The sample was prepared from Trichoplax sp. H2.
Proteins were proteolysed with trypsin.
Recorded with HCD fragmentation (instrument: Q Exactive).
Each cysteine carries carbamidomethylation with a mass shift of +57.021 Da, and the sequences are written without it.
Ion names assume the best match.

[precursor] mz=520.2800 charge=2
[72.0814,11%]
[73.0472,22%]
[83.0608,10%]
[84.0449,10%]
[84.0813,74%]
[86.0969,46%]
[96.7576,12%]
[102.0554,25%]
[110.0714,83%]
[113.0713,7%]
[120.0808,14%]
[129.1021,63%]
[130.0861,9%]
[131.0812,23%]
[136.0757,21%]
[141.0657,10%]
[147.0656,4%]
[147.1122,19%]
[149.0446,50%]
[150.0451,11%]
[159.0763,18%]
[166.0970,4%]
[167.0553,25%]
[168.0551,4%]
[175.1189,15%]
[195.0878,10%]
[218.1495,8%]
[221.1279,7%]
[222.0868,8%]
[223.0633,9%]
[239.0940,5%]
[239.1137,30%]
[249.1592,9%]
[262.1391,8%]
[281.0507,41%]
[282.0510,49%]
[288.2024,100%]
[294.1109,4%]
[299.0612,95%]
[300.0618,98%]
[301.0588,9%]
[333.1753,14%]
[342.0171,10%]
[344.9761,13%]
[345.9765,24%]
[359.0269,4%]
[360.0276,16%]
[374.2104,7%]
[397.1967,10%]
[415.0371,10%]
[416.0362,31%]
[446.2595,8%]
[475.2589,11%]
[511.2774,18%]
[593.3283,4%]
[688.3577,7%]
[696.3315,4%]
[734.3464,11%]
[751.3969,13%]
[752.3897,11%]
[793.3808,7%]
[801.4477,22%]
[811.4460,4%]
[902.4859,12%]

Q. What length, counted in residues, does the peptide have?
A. Residue count: 9.

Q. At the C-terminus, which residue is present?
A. Arginine, symbol R.

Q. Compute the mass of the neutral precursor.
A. The value is 1038.545 Da, the product of (m/z − 1.00728) and 2.

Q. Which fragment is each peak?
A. y(2)+ = 288.2024; immonium H = 110.0714; immonium L/I = 86.0969; b(2)+ = 239.1137; y(7)+ = 801.4477; precursor-H2O++ = 511.2774; y(1)+ = 175.1189; y(8)+ = 902.4859; b(7)-H2O+ = 734.3464; immonium V = 72.0814; y(6)+ = 688.3577

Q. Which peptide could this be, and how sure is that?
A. HTIAVDDIR
Chance of being right: 99%
Apparently also in the isolation window: ASEGTFIADK (2+), giving y(1)+ = 147.1122; b(2)+ = 159.0763; y(2)+ = 262.1391; y(3)+ = 333.1753; y(4)+ = 446.2595; y(5)+ = 593.3283; y(7)+ = 751.3969